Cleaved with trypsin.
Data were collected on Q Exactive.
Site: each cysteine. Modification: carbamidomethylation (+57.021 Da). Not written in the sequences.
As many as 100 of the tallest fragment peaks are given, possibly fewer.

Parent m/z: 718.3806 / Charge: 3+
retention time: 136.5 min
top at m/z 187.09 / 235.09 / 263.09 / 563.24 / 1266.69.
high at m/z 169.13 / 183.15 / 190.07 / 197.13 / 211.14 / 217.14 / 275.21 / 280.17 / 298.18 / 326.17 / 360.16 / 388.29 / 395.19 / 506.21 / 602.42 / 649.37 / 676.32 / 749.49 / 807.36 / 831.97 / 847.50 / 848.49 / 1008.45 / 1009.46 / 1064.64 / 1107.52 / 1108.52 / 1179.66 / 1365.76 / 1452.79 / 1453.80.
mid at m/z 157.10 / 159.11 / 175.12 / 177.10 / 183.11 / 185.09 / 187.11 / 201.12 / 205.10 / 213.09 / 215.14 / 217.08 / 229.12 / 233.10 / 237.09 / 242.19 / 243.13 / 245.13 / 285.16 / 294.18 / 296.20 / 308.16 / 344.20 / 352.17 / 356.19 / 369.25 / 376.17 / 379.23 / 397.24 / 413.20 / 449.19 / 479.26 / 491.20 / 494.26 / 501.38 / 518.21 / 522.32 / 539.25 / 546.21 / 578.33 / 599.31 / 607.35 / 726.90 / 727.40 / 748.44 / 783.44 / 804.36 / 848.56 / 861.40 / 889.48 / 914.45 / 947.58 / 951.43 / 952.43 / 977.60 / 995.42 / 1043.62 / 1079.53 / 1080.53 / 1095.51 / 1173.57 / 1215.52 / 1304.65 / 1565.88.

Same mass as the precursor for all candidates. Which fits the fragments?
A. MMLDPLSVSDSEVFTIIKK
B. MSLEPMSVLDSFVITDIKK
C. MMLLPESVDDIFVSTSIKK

Choose A, MMLDPLSVSDSEVFTIIKK. Matched ions (b and y): 20 for A, 2 for B and 5 for C.

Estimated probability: 99%
Peak labels: 275.21: y2 +KK, 388.29: y3 +I, 501.38: y4 +I, 602.42: y5 +T, 749.49: y6 +F, 848.56: y7 +V, 977.60: y8 +E, 1064.64: y9 +S, 1179.66: y10 +D, 1266.69: y11 +S, 1365.76: y12 +V, 1452.79: y13 +S, 726.90: y13++, 1565.88: y14 +L, 783.44: y14++, 831.97: y15++ +P, 889.48: y16++ +D, 263.09: b2 +MM, 376.17: b3 +L, 491.20: b4 +D, 235.09: a2, 280.17: internal-PLS-H2O, 298.18: internal-PLS, 326.17: internal-LDP, 360.16: internal-MLD, 397.24: internal-PLSV, 413.20: internal-DPLS, 599.31: internal-PLSVSD, 727.40: y13++ 13C, 1453.80: y13 13C